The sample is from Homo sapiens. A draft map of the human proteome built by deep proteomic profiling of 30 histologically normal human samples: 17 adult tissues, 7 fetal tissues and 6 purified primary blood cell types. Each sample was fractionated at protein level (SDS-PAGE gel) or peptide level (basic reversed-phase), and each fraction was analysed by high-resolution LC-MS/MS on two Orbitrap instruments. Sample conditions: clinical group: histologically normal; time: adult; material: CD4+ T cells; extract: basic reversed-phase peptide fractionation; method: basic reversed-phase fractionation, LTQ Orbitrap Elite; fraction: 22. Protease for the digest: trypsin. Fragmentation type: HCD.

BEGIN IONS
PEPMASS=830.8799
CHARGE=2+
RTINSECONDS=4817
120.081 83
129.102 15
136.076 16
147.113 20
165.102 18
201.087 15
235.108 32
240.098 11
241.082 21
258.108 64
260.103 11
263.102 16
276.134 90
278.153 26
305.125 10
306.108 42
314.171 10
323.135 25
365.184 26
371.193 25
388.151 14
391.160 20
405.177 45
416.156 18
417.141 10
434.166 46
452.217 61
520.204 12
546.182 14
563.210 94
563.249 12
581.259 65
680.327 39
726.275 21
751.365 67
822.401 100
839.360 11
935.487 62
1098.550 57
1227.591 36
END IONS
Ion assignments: 147.113 y1 | 278.153 y2 | 365.184 y3 | 452.217 y4 | 581.259 y5 | 680.327 y6 | 751.365 y7 | 822.401 y8 | 935.487 y9 | 1098.550 y10 | 1227.591 y11 | 306.108 b2 | 434.166 b3 | 563.210 b4 | 726.275 b5 | 839.360 b6 | 129.102 y1-H2O | 563.249 y5-H2O | 416.156 b3-H2O | 417.141 b3-NH3 | 546.182 b4-NH3 | 240.098 internal-QE-H2O | 258.108 internal-QE | 276.134 internal-FQ | 371.193 internal-AAVE | 405.177 internal-FQE | 120.081 immonium F | 136.076 immonium Y
Candidate peptides:
  (carb)-DFQEYLAAVESSMK | 99%
Mods: carbamylation on the N-terminus | Chemical formula: C72H109N17O26S | Matched intensity: 85% | Backbone bonds with an ion: 12 of 13 | Source protein: Nesprin-2 (SYNE2, Q8WXH0) | Protein positions: 2524-2537 | Species: Homo sapiens | Measured neutral mass: 1659.745 Da